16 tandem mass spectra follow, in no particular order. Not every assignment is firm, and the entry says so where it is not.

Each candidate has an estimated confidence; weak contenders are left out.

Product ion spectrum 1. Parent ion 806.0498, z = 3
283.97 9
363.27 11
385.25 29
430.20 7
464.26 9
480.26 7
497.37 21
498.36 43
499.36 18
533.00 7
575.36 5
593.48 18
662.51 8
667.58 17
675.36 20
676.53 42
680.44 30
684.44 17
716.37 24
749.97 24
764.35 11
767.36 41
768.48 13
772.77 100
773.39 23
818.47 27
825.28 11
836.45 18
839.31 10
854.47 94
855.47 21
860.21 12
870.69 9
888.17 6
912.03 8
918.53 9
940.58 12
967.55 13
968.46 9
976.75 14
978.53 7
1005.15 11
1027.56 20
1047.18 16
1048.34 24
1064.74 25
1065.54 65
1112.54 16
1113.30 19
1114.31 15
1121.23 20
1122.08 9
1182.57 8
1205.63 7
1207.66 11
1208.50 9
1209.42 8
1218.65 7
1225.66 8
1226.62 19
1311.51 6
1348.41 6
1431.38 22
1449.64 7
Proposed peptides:
  ILYAN[+0.9840]TQLM[+15.9949]PDATISSSETGMR - 0.80
  ILYANTQ[+0.9840]LM[+15.9949]PDATISSSETGMR - 0.15
From protein: DNA integrity scanning protein DisA (disA, P37573) | Species: Bacillus subtilis
Explained peaks (first sequence):
  363.27 y3
  464.26 y4
  575.36 y5-H2O
  593.48 y5
  667.58 y13-H2O²⁺
  676.53 y13²⁺
  680.44 y6
  749.97 y14²⁺
  767.36 y7
  768.48 y7 isotope
  772.77 b14-H2O²⁺
  836.45 y8-H2O
  854.47 y8
  855.47 y8 isotope
  860.21 b16-H2O²⁺
  870.69 y16²⁺
  912.03 y17-H2O²⁺
  918.53 b8
  967.55 y9
  968.46 y9 isotope
  978.53 y18²⁺
  1005.15 y19-H2O²⁺
  1027.56 b19²⁺
  1047.18 b20-H2O²⁺
  1065.54 b9
  1112.54 b21-H2O²⁺
  1449.64 b13

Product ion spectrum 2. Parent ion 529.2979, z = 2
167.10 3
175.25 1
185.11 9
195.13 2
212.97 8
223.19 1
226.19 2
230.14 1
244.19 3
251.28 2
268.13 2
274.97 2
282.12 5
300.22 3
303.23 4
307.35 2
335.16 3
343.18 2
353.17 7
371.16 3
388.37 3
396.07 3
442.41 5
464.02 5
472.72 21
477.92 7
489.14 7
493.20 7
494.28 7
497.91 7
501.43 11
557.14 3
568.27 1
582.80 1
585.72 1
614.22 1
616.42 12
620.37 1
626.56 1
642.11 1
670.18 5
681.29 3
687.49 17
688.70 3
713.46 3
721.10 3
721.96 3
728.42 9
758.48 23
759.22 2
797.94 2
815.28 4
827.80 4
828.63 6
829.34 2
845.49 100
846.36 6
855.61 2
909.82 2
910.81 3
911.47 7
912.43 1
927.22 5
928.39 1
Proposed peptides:
  [+42.0106]-AVSAADLQLK - 0.45
  [+42.0106]-AVSAADIQLK - 0.45
Explained peaks (first sequence):
  185.11 a2
  195.13 b2-H2O
  282.12 b3-H2O
  300.22 b3
  343.18 a4
  353.17 b4-H2O
  388.37 y3
  442.41 b5
  472.72 y9²⁺
  501.43 y4
  616.42 y5
  687.49 y6
  758.48 y7
  845.49 y8
  846.36 y8 isotope
  911.47 b9
  912.43 b9 isotope

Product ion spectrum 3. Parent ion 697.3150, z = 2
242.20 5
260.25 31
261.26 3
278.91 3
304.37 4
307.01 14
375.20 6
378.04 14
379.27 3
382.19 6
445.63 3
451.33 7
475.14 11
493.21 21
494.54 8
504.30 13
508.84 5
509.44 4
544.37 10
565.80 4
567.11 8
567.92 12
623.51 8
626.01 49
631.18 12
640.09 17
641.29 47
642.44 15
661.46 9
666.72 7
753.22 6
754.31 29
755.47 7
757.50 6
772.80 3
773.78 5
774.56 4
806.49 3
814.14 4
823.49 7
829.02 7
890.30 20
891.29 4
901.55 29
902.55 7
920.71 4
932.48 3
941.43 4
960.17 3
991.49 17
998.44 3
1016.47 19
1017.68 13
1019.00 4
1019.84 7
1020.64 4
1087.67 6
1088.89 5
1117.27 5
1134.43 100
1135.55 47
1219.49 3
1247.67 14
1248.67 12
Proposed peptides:
  [+27.9949]-DYADFLHEDLK - 0.90
Error: -3.1 ppm | Share of listed intensity explained: 75% | From protein: Small ribosomal subunit protein uS3 (rpsC, P21465) | Species: Bacillus subtilis | Residues whose order the peaks leave open: none
Explained peaks:
  242.20 y2-H2O
  260.25 y2
  307.01 b2
  375.20 y3
  378.04 b3
  451.33 y7²⁺
  475.14 b4-H2O
  493.21 b4
  504.30 y4
  508.84 y8²⁺
  544.37 y9²⁺
  567.92 b9²⁺
  626.01 y10²⁺
  640.09 b5
  641.29 y5
  642.44 y5 isotope
  753.22 b6
  754.31 y6
  755.47 y6 isotope
  890.30 b7
  891.29 b7 isotope
  901.55 y7
  902.55 y7 isotope
  998.44 y8-H2O
  1016.47 y8
  1087.67 y9
  1134.43 b9
  1135.55 b9 isotope
  1219.49 a10
  1247.67 b10
  1248.67 b10 isotope

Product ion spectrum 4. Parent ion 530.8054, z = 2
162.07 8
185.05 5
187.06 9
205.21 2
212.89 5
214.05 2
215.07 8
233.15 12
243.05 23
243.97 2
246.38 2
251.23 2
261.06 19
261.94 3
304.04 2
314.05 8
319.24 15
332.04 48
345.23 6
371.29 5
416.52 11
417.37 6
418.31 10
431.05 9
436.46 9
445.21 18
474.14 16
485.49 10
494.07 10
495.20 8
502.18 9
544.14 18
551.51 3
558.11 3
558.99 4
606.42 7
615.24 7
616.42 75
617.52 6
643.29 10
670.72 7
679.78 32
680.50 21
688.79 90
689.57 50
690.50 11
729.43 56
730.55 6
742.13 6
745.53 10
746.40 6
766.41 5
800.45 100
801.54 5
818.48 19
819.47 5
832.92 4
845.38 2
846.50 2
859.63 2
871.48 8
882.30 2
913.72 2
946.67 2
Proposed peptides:
  [+42.0106]-FAALVVVGDK - 0.85
Error: -0.2 ppm | Share of listed intensity explained: 51% | From protein: Small ribosomal subunit protein uS5 (rpsE, P21467) | Species: Bacillus subtilis | Residues whose order the peaks leave open: G8-K10
Explained peaks:
  162.07 a1
  233.15 a2
  243.05 b2-H2O
  261.06 b2
  304.04 a3
  314.05 b3-H2O
  319.24 y3
  332.04 b3
  418.31 y4
  436.46 y9²⁺
  445.21 b4
  544.14 b5
  616.42 y6
  617.52 y6 isotope
  643.29 b6
  729.43 y7
  730.55 y7 isotope
  800.45 y8
  801.54 y8 isotope
  871.48 y9

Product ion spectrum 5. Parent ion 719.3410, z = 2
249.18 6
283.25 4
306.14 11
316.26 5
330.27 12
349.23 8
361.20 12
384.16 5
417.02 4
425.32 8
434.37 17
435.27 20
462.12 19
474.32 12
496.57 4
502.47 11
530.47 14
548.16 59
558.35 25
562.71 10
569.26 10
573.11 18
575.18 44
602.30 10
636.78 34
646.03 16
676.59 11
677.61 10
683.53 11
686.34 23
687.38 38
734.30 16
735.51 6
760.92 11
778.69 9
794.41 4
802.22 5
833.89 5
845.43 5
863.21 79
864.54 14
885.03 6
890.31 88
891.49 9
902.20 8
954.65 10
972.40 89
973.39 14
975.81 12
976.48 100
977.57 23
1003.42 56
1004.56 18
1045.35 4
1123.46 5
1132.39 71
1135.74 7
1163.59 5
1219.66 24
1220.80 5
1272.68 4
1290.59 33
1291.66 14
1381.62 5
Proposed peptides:
  GQYILEGEIESAE - 0.99
Error: +0.2 ppm | Share of listed intensity explained: 60% | From protein: Repressor Rok (rok, O34857) | Species: Bacillus subtilis | Residues whose order the peaks leave open: G1-Y3, G7-E8
Explained peaks:
  306.14 y3
  349.23 b3
  417.02 y4-H2O
  435.27 y4
  462.12 b4
  548.16 y5
  558.35 b5-NH3
  575.18 b5
  686.34 b6-H2O
  734.30 y7
  845.43 y8-H2O
  863.21 y8
  890.31 b8
  891.49 b8 isotope
  976.48 y9
  977.57 y9 isotope
  1003.42 b9
  1004.56 b9 isotope
  1132.39 b10
  1219.66 b11
  1220.80 b11 isotope
  1272.68 b12-H2O
  1290.59 b12
  1291.66 b12 isotope

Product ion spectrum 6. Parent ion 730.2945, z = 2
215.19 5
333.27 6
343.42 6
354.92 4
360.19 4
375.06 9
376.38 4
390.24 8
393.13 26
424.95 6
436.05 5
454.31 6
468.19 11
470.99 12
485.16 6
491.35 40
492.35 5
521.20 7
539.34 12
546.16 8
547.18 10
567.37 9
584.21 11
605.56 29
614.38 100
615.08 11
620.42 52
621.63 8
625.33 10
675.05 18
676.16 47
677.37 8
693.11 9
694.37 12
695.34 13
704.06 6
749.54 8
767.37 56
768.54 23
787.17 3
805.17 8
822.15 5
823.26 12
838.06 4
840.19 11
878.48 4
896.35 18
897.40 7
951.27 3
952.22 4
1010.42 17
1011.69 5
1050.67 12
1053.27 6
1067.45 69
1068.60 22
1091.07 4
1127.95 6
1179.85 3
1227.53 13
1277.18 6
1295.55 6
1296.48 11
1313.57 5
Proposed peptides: unassigned

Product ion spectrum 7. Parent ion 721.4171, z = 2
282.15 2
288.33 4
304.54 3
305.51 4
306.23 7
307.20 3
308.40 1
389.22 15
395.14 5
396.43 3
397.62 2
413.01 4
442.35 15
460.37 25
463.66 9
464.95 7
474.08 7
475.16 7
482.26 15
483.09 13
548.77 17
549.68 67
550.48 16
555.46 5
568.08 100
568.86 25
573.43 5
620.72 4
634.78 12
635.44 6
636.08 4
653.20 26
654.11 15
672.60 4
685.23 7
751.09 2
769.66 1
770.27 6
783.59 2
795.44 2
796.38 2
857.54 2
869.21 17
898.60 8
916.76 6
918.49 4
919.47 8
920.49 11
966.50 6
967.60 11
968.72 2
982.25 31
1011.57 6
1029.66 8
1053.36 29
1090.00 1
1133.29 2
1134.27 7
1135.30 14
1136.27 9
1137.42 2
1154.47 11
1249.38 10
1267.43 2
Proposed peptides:
  [+27.9949]-ALSILDEVIATIR - 0.90
Error: +0.6 ppm | Share of listed intensity explained: 24% | From protein: DNA topoisomerase 4 subunit A (parC, Q45066) | Species: Bacillus subtilis | Residues whose order the peaks leave open: A1-I4, L5-E7, I12-R13
Explained peaks:
  389.22 y3
  395.14 b4-H2O
  413.01 b4
  460.37 y4
  573.43 y5
  770.27 b7
  869.21 b8
  982.25 b9
  1011.57 y9-H2O
  1053.36 b10
  1154.47 b11
  1249.38 b12-H2O

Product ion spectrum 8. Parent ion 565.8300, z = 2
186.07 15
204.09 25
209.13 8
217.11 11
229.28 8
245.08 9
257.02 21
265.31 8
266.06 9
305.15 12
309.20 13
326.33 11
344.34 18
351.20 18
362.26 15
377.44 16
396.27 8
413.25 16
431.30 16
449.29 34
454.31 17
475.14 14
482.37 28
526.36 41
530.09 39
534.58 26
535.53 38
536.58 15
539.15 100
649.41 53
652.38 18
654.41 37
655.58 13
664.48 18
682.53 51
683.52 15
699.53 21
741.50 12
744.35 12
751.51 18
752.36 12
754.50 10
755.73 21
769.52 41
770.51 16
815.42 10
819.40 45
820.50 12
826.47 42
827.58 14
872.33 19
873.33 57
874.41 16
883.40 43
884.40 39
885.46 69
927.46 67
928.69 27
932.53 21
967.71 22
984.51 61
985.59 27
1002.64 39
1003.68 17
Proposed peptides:
  [+42.0106]-RLGISLSGTGK - 0.90
Error: -0.1 ppm | Share of listed intensity explained: 41% | From protein: Small ribosomal subunit protein uS4 (rpsD, P21466) | Species: Bacillus subtilis | Residues whose order the peaks leave open: G3-I4, S5-L6
Explained peaks:
  186.07 y2-H2O
  204.09 y2
  305.15 y3
  351.20 b3-H2O
  362.26 y4
  449.29 y5
  454.31 a4
  482.37 b4
  649.41 y7
  664.48 b6-H2O
  682.53 b6
  683.52 b6 isotope
  751.51 b7-H2O
  769.52 b7
  770.51 b7 isotope
  819.40 y9
  820.50 y9 isotope
  826.47 b8
  827.58 b8 isotope
  927.46 b9
  932.53 y10
  984.51 b10
  985.59 b10 isotope

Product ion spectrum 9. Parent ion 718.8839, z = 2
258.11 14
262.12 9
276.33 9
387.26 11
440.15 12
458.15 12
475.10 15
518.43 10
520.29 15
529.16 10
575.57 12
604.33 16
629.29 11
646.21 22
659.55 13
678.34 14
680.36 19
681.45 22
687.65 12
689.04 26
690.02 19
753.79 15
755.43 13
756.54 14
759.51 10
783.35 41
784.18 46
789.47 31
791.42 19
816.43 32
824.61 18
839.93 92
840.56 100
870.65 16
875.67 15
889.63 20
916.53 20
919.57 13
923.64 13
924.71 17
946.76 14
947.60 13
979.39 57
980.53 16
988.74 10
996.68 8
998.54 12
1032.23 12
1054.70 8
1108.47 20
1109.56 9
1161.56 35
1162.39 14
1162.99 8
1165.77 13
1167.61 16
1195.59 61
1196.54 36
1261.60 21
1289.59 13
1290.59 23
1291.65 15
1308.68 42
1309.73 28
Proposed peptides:
  KLSEYGLQLQ[+0.9840]EK - 0.99
Error: -1.8 ppm | Share of listed intensity explained: 39% | From protein: Small ribosomal subunit protein uS4 (rpsD, P21466) | Species: Bacillus subtilis | Residues whose order the peaks leave open: L9-Q10
Explained peaks:
  258.11 y2-H2O
  440.15 b4-H2O
  458.15 b4
  604.33 b5-NH3
  629.29 y5-NH3
  646.21 y5
  678.34 b6
  759.51 y6
  791.42 b7
  816.43 y7
  919.57 b8
  979.39 y8
  980.53 y8 isotope
  1108.47 y9
  1109.56 y9 isotope
  1161.56 b10
  1162.39 b10 isotope
  1195.59 y10
  1196.54 y10 isotope
  1290.59 b11
  1291.65 b11 isotope
  1308.68 y11
  1309.73 y11 isotope

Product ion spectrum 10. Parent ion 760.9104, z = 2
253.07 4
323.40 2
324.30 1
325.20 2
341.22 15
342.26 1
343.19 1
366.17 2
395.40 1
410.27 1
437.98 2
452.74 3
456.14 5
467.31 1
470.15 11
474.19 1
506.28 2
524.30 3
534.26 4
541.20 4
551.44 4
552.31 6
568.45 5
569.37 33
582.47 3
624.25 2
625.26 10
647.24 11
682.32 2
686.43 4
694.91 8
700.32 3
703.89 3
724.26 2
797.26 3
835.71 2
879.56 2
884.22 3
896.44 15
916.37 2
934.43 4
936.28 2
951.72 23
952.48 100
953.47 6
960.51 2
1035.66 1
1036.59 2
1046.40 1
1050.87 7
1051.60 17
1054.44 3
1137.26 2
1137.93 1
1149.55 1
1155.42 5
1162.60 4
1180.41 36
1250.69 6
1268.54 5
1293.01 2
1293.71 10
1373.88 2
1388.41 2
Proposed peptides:
  NLIEVPMVGTTIPH - 0.99
Error: -0.4 ppm | Share of listed intensity explained: 73% | From protein: Small ribosomal subunit protein uS5 (rpsE, P21467) | Species: Bacillus subtilis | Residues whose order the peaks leave open: P6-M7, P13-H14
Explained peaks:
  253.07 y2
  341.22 b3
  366.17 y3
  470.15 b4
  541.20 a5
  552.31 b5-NH3
  568.45 y5
  569.37 b5
  625.26 y6
  647.24 y12²⁺
  694.91 y13-H2O²⁺
  703.89 y13²⁺
  797.26 b7
  896.44 b8
  934.43 y9-H2O
  952.48 y9
  1051.60 y10
  1054.44 b10
  1155.42 b11
  1162.60 y11-H2O
  1180.41 y11
  1250.69 b12-H2O
  1268.54 b12
  1293.71 y12

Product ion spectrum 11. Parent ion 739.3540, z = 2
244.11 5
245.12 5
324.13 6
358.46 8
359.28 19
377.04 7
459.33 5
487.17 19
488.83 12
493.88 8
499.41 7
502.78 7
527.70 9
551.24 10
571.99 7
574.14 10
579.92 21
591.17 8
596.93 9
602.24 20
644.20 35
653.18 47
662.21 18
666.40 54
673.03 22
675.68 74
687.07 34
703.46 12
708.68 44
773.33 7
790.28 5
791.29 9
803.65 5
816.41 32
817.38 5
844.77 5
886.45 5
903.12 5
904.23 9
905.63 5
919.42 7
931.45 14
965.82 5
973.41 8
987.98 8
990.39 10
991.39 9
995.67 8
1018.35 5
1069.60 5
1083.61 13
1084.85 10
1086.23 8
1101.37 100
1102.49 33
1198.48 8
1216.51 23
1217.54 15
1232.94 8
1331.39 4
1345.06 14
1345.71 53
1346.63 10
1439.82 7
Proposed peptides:
  YPIISIEDGLDEN - 0.99
Error: -3.4 ppm | Share of listed intensity explained: 42% | From protein: Enolase (eno, P37869) | Species: Bacillus subtilis | Residues whose order the peaks leave open: Y1-I4, G9-L10
Explained peaks:
  377.04 y3
  459.33 a4
  487.17 b4
  574.14 b5
  662.21 y6
  687.07 b6
  773.33 y7-H2O
  791.29 y7
  816.41 b7
  817.38 b7 isotope
  886.45 y8-H2O
  904.23 y8
  931.45 b8
  973.41 y9-H2O
  1083.61 b10-H2O
  1101.37 b10
  1102.49 b10 isotope
  1198.48 b11-H2O
  1216.51 b11
  1345.71 b12
  1346.63 b12 isotope

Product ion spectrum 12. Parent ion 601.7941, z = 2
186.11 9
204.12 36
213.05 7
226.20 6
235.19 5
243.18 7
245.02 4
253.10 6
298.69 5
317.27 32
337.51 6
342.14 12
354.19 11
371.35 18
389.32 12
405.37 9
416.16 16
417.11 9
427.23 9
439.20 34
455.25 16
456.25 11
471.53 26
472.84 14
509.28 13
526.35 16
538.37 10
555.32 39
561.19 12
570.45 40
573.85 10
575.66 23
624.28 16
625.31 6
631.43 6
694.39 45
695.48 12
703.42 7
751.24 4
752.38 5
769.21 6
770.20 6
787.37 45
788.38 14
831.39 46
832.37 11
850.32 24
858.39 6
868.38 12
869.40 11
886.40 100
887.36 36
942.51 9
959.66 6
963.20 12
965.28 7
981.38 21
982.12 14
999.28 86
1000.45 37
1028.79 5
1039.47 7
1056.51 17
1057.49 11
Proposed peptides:
  [+27.9949]-SQQHDYVIGK - 0.85
Error: +0.7 ppm | Share of listed intensity explained: 48% | From protein: Putative TrmH family tRNA/rRNA methyltransferase YacO (yacO, Q06753) | Species: Bacillus subtilis | Residues whose order the peaks leave open: S1-Q2
Explained peaks:
  186.11 y2-H2O
  204.12 y2
  226.20 b2-H2O
  317.27 y3
  354.19 b3-H2O
  416.16 y7²⁺ or y4
  509.28 b4
  624.28 b5
  625.31 b5 isotope
  694.39 y6
  695.48 y6 isotope
  769.21 b6-H2O
  787.37 b6
  788.38 b6 isotope
  831.39 y7
  832.37 y7 isotope
  858.39 a7
  868.38 b7-H2O
  886.40 b7
  887.36 b7 isotope
  942.51 y8-NH3
  959.66 y8
  981.38 b8-H2O
  1039.47 b9-NH3
  1056.51 b9
  1057.49 b9 isotope

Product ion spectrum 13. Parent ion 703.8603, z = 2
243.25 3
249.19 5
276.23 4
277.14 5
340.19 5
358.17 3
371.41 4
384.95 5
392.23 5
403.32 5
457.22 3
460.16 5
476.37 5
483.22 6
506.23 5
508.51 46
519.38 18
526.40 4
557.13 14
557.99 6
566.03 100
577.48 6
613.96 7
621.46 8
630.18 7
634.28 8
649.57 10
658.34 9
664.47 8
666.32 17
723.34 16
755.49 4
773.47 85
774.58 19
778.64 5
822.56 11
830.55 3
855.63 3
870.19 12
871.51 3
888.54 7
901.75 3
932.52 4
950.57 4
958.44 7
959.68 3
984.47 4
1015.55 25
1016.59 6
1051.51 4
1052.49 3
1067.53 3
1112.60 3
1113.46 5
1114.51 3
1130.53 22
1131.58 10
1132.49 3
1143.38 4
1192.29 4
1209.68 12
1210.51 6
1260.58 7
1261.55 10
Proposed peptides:
  FEN[+0.9840]GGKPVTSLEK - 0.99
Error: -2.0 ppm | Share of listed intensity explained: 59% | From protein: DNA topoisomerase 4 subunit B (parE, Q59192) | Species: Bacillus subtilis | Residues whose order the peaks leave open: F1-E2, P7-T9, S10-L11
Explained peaks:
  249.19 a2
  276.23 y2
  277.14 b2
  392.23 b3
  476.37 y4
  506.23 b5
  508.51 y10²⁺
  566.03 y11²⁺
  621.46 y12-H2O²⁺
  634.28 b6
  658.34 y6-H2O
  755.49 y7-H2O
  773.47 y7
  774.58 y7 isotope
  958.44 y9
  1015.55 y10
  1016.59 y10 isotope
  1112.60 y11-H2O
  1130.53 y11
  1131.58 b11
  1132.49 b11 isotope
  1260.58 b12

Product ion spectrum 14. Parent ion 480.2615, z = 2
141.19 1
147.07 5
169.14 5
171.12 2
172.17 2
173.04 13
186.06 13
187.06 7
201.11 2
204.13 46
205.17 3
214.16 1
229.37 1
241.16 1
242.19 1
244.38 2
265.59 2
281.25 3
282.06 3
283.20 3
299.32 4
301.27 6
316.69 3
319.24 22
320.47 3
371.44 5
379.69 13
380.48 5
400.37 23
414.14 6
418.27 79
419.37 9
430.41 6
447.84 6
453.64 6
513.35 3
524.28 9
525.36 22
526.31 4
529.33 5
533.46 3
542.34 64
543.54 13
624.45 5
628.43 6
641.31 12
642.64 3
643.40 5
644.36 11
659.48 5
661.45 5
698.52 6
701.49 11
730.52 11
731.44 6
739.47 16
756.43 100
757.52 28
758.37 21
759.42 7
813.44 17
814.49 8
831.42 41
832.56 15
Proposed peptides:
  KGIQDVN[+0.9840]GK - 0.99
Error: +0.1 ppm | Share of listed intensity explained: 70% | From protein: Methyl-accepting chemotaxis protein McpC (mcpC, P54576) | Species: Bacillus subtilis | Residues whose order the peaks leave open: Q4-D5
Explained peaks:
  147.07 y1
  169.14 b2-NH3
  186.06 b2
  204.13 y2
  281.25 b3-H2O
  299.32 b3
  301.27 y3-H2O
  319.24 y3
  418.27 y4
  419.37 y4 isotope
  524.28 b5-H2O
  525.36 b5-NH3
  526.31 b5-NH3 isotope
  542.34 b5
  624.45 b6-NH3
  641.31 b6
  643.40 y6-H2O
  644.36 y6-NH3
  661.45 y6
  739.47 b7-NH3
  756.43 b7
  757.52 b7 isotope
  813.44 b8
  831.42 y8
  832.56 y8 isotope

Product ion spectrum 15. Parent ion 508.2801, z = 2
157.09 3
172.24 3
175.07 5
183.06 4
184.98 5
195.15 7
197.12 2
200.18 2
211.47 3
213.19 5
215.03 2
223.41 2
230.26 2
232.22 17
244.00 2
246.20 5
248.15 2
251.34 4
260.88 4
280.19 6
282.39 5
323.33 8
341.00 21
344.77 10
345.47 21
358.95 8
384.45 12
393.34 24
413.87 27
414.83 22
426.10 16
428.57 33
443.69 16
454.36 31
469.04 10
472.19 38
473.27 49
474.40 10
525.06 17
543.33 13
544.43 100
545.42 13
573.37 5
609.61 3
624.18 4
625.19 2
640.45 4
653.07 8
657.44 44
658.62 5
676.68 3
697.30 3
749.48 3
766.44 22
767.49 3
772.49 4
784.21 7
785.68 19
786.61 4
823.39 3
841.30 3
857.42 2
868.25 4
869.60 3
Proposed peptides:
  [+42.0106]-STQIAQLGR - 0.90
Error: -0.2 ppm | Share of listed intensity explained: 63% | From protein: Chaperonin GroEL (groEL, P28598) | Species: Bacillus subtilis | Residues whose order the peaks leave open: none
Explained peaks:
  157.09 y1-H2O
  175.07 y1
  213.19 b2-H2O
  232.22 y2
  341.00 b3-H2O
  345.47 y3
  393.34 y7²⁺
  443.69 y8²⁺
  454.36 b4-H2O
  472.19 b4
  473.27 y4
  474.40 y4 isotope
  543.33 b5
  544.43 y5
  545.42 y5 isotope
  640.45 y6-NH3
  657.44 y6
  658.62 y6 isotope
  766.44 b7-H2O
  785.68 y7
  786.61 y7 isotope
  823.39 b8-H2O
  869.60 y8-NH3

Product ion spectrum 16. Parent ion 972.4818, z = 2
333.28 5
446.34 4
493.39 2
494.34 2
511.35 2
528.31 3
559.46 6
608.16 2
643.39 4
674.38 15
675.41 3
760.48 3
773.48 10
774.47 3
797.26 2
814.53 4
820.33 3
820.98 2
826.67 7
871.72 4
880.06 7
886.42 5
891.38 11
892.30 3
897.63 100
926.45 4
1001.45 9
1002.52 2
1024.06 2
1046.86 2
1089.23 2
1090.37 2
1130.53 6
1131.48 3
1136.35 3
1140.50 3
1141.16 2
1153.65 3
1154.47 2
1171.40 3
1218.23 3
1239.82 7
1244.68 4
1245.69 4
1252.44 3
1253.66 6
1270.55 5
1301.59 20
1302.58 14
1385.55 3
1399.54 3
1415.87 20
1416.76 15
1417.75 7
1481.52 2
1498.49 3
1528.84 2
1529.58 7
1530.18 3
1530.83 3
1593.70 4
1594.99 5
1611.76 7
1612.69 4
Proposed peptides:
  GQTQIN[+0.9840]GNEDIVDLLGEK - 0.95
Error: +0.4 ppm | Share of listed intensity explained: 43% | From protein: Methyl-accepting chemotaxis protein TlpC (tlpC, P39209) | Species: Bacillus subtilis | Residues whose order the peaks leave open: G1-Q2, T3-I5, G16-K18
Explained peaks:
  333.28 y3
  446.34 y4
  511.35 b5-NH3
  528.31 b5
  559.46 y5
  643.39 b6
  674.38 y6
  675.41 y6 isotope
  773.48 y7
  774.47 y7 isotope
  797.26 b8-NH3
  814.53 b8
  880.06 y16²⁺
  886.42 y8
  926.45 b9-NH3
  1001.45 y9
  1002.52 y9 isotope
  1130.53 y10
  1131.48 y10 isotope
  1153.65 b11-H2O
  1171.40 b11
  1244.68 y11
  1245.69 y11 isotope
  1252.44 b12-H2O
  1253.66 b12-NH3
  1270.55 b12
  1301.59 y12
  1302.58 y12 isotope
  1385.55 b13
  1593.70 b15-H2O
  1611.76 b15
  1612.69 b15 isotope

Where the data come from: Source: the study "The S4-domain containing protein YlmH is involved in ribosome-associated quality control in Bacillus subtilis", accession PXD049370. The sample was prepared from Bacillus subtilis subsp. subtilis str. 168. The protease used was trypsin. Analysis was carried out on Q Exactive Plus. MS2 resolution: low (0.5 m/z tolerance).